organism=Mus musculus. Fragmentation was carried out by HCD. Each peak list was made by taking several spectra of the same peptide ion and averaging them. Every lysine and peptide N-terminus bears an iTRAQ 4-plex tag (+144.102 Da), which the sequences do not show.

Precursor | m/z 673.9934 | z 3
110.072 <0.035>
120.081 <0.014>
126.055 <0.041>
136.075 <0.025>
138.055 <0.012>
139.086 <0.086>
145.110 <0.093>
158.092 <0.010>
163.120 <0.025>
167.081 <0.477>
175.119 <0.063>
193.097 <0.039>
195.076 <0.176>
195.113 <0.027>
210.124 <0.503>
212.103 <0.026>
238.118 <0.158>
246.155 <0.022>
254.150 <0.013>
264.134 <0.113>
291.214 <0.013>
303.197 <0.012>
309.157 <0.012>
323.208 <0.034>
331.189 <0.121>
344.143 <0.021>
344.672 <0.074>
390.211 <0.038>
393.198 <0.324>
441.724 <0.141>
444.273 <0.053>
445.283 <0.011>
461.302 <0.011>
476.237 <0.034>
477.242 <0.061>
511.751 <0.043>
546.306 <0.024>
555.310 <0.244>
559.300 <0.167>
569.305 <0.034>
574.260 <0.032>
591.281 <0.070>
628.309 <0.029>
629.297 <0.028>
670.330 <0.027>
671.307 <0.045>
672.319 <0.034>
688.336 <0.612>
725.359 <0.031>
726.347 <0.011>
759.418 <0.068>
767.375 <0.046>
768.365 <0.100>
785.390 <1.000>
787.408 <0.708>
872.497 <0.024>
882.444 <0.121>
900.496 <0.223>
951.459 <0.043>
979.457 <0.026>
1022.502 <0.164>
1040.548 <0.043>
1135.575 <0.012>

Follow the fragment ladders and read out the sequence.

The neutral mass calculated from the precursor m/z 673.9934 and charge 3+ is 2018.958 Da.

Start at 19.018 (water plus a proton) and follow the y series from the C-terminus:
y1 175.119: +156.101 = R
y2 246.155: +71.036 = A
y4 390.211: +144.056 = tentatively G + S, order unknown
y5 477.242: +87.031 = S
y6 591.281: +114.039 = N
y7 688.336: +97.055 = P
y8 785.390: +97.054 = P
y9 882.444: +97.054 = P
From the last y ion to the intact peptide (MH+): 1137.52 = an unread stretch

b ladder, starting at 1.007 for a proton, read from the N-terminus:
b1 331.189: +330.182 = W with the terminal +144.10
b2 444.273: +113.084 = L/I
b3 559.300: +115.027 = D
b5 787.408: +228.108 = tentatively D + L/I, or E + V, or M + P, order unknown
b6 900.496: +113.088 = L/I

The complement of y 882.444 lies 238.03 from b 900.496: an unread stretch

Result: WLD(228.108 Da)L(238.03 Da)PPPNS(144.056 Da)AR, incomplete where a mass is shown. I and L are not distinguished.

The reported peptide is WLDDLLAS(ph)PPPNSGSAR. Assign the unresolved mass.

Gap 228.108 -> DL (228.111)
Gap 238.03 -> AS(ph) (238.035)
Gap 144.056 -> GS (144.053)
The whole peptide comes to 2018.958 Da, against 2018.958 measured.

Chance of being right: 0.99
Peak identities:
whole tag	145.110
y(1)-NH3	158.092
y(1)	175.119
int. PP	195.113
int. PN	212.103
y(2)	246.155
a(1)	303.197
int. PPN	309.157
b(1)	331.189
int. LDD	344.143
y(7)++	344.672
y(4)	390.211
y(8)++	393.198
y(9)++	441.724
b(2)	444.273
b(2) isotope	445.283
y(10)-H3PO4++	476.237
y(5)	477.242
y(11)-H3PO4++	511.751
b(3)	559.300
y(6)-NH3	574.260
y(6)	591.281
y(7)-H2O	670.330
y(7)-NH3	671.307
y(7)-NH3 isotope	672.319
y(7)	688.336
a(5)	759.418
y(8)-H2O	767.375
y(8)-NH3	768.365
y(8)	785.390
b(5)	787.408
a(6)	872.497
y(9)	882.444
b(6)	900.496
y(10)-H3PO4	951.459
y(11)-H3PO4	1022.502
b(8)-H3PO4	1040.548
y(12)-H3PO4	1135.575